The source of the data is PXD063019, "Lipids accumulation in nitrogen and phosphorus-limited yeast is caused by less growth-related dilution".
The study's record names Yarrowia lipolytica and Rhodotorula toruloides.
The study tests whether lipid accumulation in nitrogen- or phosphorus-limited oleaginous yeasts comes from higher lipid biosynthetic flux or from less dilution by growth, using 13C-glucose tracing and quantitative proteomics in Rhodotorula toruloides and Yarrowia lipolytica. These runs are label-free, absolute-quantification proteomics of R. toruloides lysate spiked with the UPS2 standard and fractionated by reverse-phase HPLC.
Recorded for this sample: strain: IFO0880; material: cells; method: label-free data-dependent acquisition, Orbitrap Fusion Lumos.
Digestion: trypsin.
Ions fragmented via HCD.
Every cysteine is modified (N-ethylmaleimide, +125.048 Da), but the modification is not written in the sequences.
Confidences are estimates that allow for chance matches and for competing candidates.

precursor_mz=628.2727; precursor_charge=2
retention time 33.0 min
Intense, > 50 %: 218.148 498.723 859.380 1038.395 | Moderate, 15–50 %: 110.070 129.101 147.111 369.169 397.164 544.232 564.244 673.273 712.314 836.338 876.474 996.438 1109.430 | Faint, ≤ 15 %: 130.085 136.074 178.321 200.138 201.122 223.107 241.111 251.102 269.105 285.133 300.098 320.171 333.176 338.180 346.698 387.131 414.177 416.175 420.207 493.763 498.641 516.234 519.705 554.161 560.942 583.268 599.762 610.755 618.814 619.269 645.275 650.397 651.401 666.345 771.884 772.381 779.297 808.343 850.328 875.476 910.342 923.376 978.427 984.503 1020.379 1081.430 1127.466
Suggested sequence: GAMHFEYSDAK
Certainty: confident
Mods: none | Elemental formula: C55H78N14O18S | Monoisotopic mass: 1254.5339 Da | Explained intensity: 83% | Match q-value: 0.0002
Fragment ions:
| m/z | ion |
|---|---|
| 147.11 | y1 |
| 218.15 | y2 |
| 333.18 | y3 |
| 420.21 | y4 |
| 583.27 | y5 |
| 712.31 | y6 |
| 859.38 | y7 |
| 996.44 | y8 |
| 498.72 | y8^2 |
| 564.24 | y9^2 |
| 599.76 | y10^2 |
| 397.16 | b4 |
| 544.23 | b5 |
| 673.27 | b6 |
| 836.34 | b7 |
| 923.38 | b8 |
| 1038.40 | b9 |
| 519.71 | b9^2 |
| 1109.43 | b10 |
| 129.10 | y1-18 |
| 130.09 | y1-17 |
| 200.14 | y2-18 |
| 201.12 | y2-17 |
| 978.43 | y8-18 |
| 1020.38 | b9-18 |
| 369.17 | a4 |
| 516.23 | a5 |
| 645.28 | a6 |
| 808.34 | a7 |
| 1081.43 | a10 |
| 619.27 | precursor-18^2 |
| 223.11 | internal-YS-28 |
| 241.11 | internal-MH-28 |
| 251.10 | internal-YS |
| 269.11 | internal-MH |
| 285.13 | internal-HF |
| 414.18 | internal-HFE |
| 416.18 | internal-MHF |
| 110.07 | H immonium |
| 136.07 | Y immonium |